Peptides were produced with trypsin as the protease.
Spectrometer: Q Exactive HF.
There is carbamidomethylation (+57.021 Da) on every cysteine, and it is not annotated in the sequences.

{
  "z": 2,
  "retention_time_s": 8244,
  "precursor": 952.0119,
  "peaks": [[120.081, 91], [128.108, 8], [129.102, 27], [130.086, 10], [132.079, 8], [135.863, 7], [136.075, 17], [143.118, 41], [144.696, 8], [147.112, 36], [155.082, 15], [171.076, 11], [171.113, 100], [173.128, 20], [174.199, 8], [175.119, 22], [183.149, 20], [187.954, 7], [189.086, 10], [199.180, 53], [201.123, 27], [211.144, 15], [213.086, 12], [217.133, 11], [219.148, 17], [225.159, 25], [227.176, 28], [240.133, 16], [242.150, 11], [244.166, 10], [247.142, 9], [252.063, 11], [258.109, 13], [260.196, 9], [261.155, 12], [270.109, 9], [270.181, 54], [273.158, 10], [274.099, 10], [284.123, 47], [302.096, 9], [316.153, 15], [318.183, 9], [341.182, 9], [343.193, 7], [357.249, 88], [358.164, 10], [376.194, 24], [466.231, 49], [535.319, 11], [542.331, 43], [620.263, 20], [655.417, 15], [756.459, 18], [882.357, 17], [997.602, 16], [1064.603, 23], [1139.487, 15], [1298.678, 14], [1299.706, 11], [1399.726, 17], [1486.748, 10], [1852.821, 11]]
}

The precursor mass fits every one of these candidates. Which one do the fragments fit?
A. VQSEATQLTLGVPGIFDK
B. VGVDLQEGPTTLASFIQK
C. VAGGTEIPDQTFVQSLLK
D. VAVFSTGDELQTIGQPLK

Which one? D, VAVFSTGDELQTIGQPLK. Count of matched b and y ions: 1 for A, 2 for B, 3 for C and 12 for D.

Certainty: high, 99%
Identified fragments: 120.081 (Imm-F), 129.102 (y1-H2O), 130.086 (y1-NH3), 143.118 (a2), 147.112 (y1), 171.076 (int ST-H2O), 171.113 (b2), 183.149 (int PL-CO), 189.086 (int ST), 211.144 (int PL), 219.148 (int VF-CO), 242.150 (int LQ), 247.142 (int VF), 260.196 (y2), 270.181 (b3), 302.096 (int GDE), 318.183 (int AVF), 357.249 (y3), 542.331 (y5), 655.417 (y6), 756.459 (y7), 997.602 (y9), 1298.678 (y12), 1399.726 (y13), 1486.748 (y14)
Probable co-eluting peptide: IIFPSTSEVYGMCDDKEFDEDNSR, 3+, precursor 952.08. Ions: 175.119 (y1), 227.176 (b2), 376.194 (y3), 620.263 (y5), 882.357 (y7), 1139.487 (y9)